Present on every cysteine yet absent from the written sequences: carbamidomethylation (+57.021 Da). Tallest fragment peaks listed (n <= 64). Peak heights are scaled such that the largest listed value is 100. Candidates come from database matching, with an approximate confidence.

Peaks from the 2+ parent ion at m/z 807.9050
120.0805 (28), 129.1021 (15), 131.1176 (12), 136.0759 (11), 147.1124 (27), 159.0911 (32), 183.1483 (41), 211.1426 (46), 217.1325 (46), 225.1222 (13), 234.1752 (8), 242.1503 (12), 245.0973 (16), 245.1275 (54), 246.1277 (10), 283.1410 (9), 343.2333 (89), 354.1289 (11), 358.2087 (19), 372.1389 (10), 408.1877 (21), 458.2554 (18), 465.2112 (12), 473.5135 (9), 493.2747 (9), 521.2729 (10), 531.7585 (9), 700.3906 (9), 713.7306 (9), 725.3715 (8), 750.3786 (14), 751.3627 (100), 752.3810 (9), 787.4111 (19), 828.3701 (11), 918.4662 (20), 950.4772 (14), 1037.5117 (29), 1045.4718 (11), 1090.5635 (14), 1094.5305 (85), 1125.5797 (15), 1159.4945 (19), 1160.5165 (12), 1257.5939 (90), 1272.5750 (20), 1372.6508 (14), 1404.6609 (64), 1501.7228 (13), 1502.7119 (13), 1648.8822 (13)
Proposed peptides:
- IPFYGSYSEIDPVK	99%
Modifications: none; Elemental formula: C77H111N15O23; Calculated mass: 1613.7977 Da; Bonds covered: 11 of 13; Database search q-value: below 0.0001; Protein: Signal recognition particle 54 kDa protein (CELE_F21D5.7, G5EE80); Residues: 157-170; Neutral mass: 1613.795 Da; Order taken from the database: E9-I10, P12-V13
Ions assigned:
- y1, 147.1124
- y3, 343.2333
- y4, 458.2554
- y6, 700.3906
- y7, 787.4111
- y8, 950.4772
- y9, 1037.5117
- y10, 1094.5305
- y11, 1257.5939
- y12, 1404.6609
- y13, 1501.7228
- y13^2, 751.3627
- b2, 211.1426
- b3, 358.2087
- b4, 521.2729
- b11, 1272.5750
- y1-H2O, 129.1021
- a2, 183.1483
- a4, 493.2747
- internal PF-CO, 217.1325
- internal PF, 245.1275
- internal PFY, 408.1877
- internal PFYG, 465.2112
- immonium F, 120.0805
- immonium Y, 136.0759

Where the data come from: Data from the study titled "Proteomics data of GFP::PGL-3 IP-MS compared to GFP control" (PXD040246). Organism: Caenorhabditis elegans. Conditions of this sample: material: embryos; treatment: heat stress (26 °C); extract: GFP-Trap immunoprecipitation. Digestion of the proteins employed trypsin. MS instrument: Orbitrap Exploris 480 | fragmentation: HCD.